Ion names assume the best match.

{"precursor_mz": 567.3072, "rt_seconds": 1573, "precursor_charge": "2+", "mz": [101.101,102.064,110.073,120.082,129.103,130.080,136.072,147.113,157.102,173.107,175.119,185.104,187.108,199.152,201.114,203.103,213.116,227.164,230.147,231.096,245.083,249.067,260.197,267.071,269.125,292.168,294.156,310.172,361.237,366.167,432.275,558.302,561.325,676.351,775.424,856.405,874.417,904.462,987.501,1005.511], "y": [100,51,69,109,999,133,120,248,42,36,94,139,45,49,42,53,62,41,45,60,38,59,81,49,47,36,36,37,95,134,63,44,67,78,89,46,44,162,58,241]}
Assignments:
mz,ion
129.103,y1-H2O
147.113,y1
230.147,b2
260.197,y2
558.302,precursor-H2O++
561.325,y5
676.351,y6
775.424,y7
856.405,b8-H2O
874.417,b8
904.462,y8
987.501,b9
1005.511,y9
Candidate: KTEVDEATLK
Assignment confidence: secure
Elemental formula: C48H84N12O19; Theoretical neutral mass: 1132.5976 Da; Mass error: +2.0 ppm; Share of listed intensity explained: 55%; Cleavages seen: 7 of 9; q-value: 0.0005; Protein's organism: Solanum tuberosum; Precursor neutral mass: 1132.600 Da; Order taken from the database: E6-T8

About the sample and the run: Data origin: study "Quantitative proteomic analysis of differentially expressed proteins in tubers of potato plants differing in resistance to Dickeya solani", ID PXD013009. Derived from Solanum tuberosum. The sample: material: tuber tissue. Digestion was done with trypsin. The peptides were measured on Q Exactive.